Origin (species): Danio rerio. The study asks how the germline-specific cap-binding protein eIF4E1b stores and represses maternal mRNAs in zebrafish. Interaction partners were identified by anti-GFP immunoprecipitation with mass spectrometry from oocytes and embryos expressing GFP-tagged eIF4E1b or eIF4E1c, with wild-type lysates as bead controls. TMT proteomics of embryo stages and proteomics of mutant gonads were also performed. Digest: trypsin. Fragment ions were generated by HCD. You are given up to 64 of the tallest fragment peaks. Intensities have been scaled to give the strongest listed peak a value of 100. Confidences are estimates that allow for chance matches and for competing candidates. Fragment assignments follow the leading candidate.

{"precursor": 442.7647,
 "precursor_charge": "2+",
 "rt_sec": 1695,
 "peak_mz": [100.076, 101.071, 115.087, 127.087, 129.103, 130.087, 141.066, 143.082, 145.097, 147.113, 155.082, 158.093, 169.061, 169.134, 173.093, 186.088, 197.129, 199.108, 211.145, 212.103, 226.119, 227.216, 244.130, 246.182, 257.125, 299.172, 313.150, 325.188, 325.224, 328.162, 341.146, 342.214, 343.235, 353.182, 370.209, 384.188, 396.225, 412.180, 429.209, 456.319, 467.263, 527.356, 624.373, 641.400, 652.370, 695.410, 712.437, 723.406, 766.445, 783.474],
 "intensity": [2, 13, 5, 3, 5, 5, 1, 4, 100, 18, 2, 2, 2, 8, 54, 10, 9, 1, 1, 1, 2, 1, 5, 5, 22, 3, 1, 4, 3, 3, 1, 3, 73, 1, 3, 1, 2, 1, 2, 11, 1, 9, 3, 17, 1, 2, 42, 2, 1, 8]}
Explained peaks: 147.113 = y1, 246.182 = y2, 343.235 = y3, 456.319 = y4, 527.356 = y5, 641.400 = y6, 712.437 = y7, 783.474 = y8, 173.093 = b2, 244.130 = b3, 429.209 = b5, 129.103 = y1-H2O, 130.087 = y1-NH3, 325.224 = y3-H2O, 624.373 = y6-NH3, 695.410 = y7-NH3, 766.445 = y8-NH3, 155.082 = b2-H2O, 226.119 = b3-H2O, 341.146 = b4-NH3, 412.180 = b5-NH3, 145.097 = a2, 115.087 = internal AA-CO, 143.082 = internal AA, 158.093 = internal AN-CO, 169.134 = internal PV-CO, 186.088 = internal AN, 197.129 = internal PV, 211.145 = internal LP, 257.125 = internal AAN, 299.172 = internal NAL, 328.162 = internal AANA, 370.209 = internal ANAL, 396.225 = internal NALP
ID: TAANALPVK - firm
Modifications: none
Chemical formula: C39H69N11O12
Matched intensity: 92%
Cleavages seen: 8 of 8
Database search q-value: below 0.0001
Organism: Danio rerio
Measured neutral mass: 883.515 Da
Order not shown by the fragments: none